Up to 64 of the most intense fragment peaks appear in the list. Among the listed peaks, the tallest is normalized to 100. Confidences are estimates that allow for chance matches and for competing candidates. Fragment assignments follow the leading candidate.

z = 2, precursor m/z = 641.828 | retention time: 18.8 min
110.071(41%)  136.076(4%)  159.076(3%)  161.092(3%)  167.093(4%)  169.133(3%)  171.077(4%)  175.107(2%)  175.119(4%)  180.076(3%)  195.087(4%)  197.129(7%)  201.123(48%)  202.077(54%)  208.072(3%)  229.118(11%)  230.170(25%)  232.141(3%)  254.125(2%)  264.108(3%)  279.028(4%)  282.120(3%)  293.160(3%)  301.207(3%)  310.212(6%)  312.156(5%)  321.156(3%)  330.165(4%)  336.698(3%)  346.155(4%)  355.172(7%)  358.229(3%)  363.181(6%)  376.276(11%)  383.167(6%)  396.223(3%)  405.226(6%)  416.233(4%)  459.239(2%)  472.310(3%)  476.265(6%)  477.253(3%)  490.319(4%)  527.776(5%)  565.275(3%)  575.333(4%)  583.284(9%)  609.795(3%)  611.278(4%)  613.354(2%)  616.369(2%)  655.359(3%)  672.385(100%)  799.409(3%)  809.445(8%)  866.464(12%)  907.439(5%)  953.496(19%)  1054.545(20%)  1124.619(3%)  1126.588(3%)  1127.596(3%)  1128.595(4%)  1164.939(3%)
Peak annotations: 175.119 y1+ | 232.141 y2+ | 363.181 y3+ | 476.265 y4+ | 575.333 y5+ | 672.385 y6+ | 336.698 y6++ | 809.445 y7+ | 405.226 y7++ | 866.464 y8+ | 953.496 y9+ | 477.253 y9++ | 1054.545 y10+ | 527.776 y10++ | 229.118 b2+ | 330.165 b3+ | 611.278 b6+ | 346.155 y3-NH3+ | 459.239 y4-NH3+ | 655.359 y6-NH3+ | 312.156 b3-H2O+ | 201.123 a2+ | 583.284 a6+ | 167.093 int(GH-CO) | 169.133 int(PV-CO) | 195.087 int(GH) | 197.129 int(PV) | 264.108 int(SGH-H2O) | 282.120 int(SGH) | 310.212 int(PVI) | 383.167 int(TSGH) | 110.071 imm(H)
Best match: DITSGHPVIMGR
Confidence: 0.90
Also possible: none in contention
Mods: none
Explained intensity: 67%
Bond coverage: 10 of 11
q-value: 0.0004
Protein: Dihydrofolate reductase (EG352_18815, A0AAD1DWM1)
Residues: 33-44
Neutral mass: 1281.641 Da
Order not shown by the fragments: D1-I2

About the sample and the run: The material is from Chryseobacterium sp. P567. Recorded for this sample: strain: WX1; material: cells; time: 24 h; medium: doxycycline degradation medium. Digestion was done with trypsin. Fragmentation was carried out by HCD, with Orbitrap Exploris 480 as the instrument.